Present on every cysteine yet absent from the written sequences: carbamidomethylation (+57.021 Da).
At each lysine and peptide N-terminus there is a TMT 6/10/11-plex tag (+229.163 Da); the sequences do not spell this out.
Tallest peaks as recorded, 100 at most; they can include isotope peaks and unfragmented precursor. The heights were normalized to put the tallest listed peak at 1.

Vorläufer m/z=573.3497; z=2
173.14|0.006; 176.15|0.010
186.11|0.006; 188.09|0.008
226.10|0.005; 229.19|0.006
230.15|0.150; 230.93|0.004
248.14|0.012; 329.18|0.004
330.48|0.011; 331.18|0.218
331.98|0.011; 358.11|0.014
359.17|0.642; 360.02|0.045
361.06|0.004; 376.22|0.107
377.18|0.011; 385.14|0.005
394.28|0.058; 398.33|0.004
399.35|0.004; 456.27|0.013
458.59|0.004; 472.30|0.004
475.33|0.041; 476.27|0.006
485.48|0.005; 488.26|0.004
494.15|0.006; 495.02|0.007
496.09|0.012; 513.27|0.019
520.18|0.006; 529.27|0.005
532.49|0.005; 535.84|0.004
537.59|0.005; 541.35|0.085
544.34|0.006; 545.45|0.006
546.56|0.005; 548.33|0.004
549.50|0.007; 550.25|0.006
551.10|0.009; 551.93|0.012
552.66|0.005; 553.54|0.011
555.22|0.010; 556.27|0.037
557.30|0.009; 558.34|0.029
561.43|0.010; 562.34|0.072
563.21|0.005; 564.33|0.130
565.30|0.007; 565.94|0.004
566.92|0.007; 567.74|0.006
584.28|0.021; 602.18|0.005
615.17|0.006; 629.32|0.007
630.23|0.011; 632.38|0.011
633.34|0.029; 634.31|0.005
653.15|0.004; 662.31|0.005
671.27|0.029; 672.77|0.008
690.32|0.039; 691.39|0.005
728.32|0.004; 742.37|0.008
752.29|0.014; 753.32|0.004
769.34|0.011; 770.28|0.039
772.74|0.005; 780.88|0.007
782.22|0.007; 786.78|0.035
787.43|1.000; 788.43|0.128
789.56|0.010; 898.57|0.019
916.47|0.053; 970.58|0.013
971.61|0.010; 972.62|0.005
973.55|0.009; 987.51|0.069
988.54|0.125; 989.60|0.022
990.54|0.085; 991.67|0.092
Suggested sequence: Q(deam)PGASVK (confident, 99%)
Modified residues: deamidation on Q1 | Calculated monoisotopic mass: 1144.6858 Da | Precursor mass error: -0.8 ppm | Explained intensity: 68% | Backbone bonds with an ion: 6 of 6 | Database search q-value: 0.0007 | Protein: Probable non-functional immunoglobulin heavy variable 7-81 (IGHV7-81, A0A0B4J1V7) | Residues: 32-38
Explained peaks:
331.18 → a1
359.17 → b1
360.02 → b1 13C
376.22 → y1
377.18 → y1 13C
394.28 → y6++
475.33 → y2
476.27 → y2 13C
556.27 → a4
562.34 → y3
563.21 → y3 13C
564.33 → parent-H2O++
584.28 → b4
633.34 → y4
634.31 → y4 13C
671.27 → b5
690.32 → y5
691.39 → y5 13C
770.28 → b6
787.43 → y6
788.43 → y6 13C

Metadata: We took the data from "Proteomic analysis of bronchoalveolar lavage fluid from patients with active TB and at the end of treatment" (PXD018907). Sample source (organism): Homo sapiens. Recorded for this sample: material: bronchoalveolar lavage fluid supernatant; mixed groups: active TB pretreatment and end of treatment in one TMT set; extract: albumin and IgG depleted, C18 StageTip fractionated peptides; fraction: fraction 3. Protein cleavage by trypsin. Data were collected with CID fragmentation on Orbitrap Fusion Lumos. Expect fragment mass errors of up to 0.5 m/z.